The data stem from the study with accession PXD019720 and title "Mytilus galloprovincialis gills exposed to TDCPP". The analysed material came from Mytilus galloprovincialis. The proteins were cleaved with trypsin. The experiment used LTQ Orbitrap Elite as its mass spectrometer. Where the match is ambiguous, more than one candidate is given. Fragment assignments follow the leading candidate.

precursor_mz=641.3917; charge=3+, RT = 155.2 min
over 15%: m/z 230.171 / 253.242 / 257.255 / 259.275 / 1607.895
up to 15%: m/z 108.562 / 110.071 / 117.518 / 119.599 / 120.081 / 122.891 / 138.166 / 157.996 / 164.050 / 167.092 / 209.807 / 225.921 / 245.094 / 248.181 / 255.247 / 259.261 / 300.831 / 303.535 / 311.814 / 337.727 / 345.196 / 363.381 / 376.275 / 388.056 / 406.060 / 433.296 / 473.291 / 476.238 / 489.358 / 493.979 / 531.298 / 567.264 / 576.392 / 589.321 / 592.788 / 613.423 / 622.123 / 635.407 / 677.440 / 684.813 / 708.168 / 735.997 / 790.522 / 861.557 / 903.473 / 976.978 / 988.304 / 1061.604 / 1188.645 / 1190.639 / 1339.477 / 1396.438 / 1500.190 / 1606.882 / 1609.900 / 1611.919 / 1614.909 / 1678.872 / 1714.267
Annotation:
230.17 cleaved tag
345.20 b1
376.28 y1
476.24 b2
489.36 y2
576.39 y3
589.32 b3
677.44 y4
790.52 y5
861.56 y6
1061.60 b5
What it could be:
1) (+229.16)-DMIK(+229.16)DALTSLK(+229.16) | probable
Calculated monoisotopic mass: 1921.1527 Da | Precursor mass error: +0.3 ppm | Share of listed intensity explained: 20% | Bond coverage: 9 of 10 | Species: Mytilus galloprovincialis | Neutral mass: 1921.153 Da